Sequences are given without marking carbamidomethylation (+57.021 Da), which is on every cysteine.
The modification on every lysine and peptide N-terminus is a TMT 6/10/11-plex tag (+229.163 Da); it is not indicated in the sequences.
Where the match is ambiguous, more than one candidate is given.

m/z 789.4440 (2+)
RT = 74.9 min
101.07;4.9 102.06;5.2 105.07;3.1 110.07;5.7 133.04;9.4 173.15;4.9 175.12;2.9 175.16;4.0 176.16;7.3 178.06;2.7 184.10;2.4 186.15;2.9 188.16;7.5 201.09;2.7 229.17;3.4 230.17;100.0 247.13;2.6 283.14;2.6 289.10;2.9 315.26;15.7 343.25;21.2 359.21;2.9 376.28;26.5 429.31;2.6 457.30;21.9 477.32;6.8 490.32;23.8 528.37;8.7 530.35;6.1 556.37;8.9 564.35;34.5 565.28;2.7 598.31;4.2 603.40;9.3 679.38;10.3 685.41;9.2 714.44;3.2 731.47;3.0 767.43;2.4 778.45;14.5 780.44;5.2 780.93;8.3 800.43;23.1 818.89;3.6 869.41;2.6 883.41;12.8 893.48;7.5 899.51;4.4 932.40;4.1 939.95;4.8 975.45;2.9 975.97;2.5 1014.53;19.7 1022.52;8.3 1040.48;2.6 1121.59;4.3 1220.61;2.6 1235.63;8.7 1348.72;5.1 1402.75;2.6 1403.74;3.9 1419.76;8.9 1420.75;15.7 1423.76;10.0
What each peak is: 376.28 is y1, 477.32 is y2, 564.35 is y3, 679.38 is y4, 778.45 is y5, 893.48 is y6, 1022.52 is y7, 1121.59 is y8, 1235.63 is y9, 343.25 is b1, 457.30 is b2, 556.37 is b3, 685.41 is b4, 800.43 is b5, 899.51 is b6, 1014.53 is b7, 315.26 is a1, 528.37 is a3, 780.44 is precursor-18(2+), 780.93 is precursor-17(2+), 102.06 is imm E, 230.17 is cleaved tag
Peptide candidates:
#1 LNVEDVDSTK: 99%
Modified residues: only the fixed ones
Neutral mass: 1576.873 Da

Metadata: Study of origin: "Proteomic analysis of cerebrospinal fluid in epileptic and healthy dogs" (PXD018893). Taxon: Canis lupus familiaris. Conditions of this sample: material: cerebrospinal fluid. The peptides result from digestion with trypsin. MS instrument: Q Exactive Plus.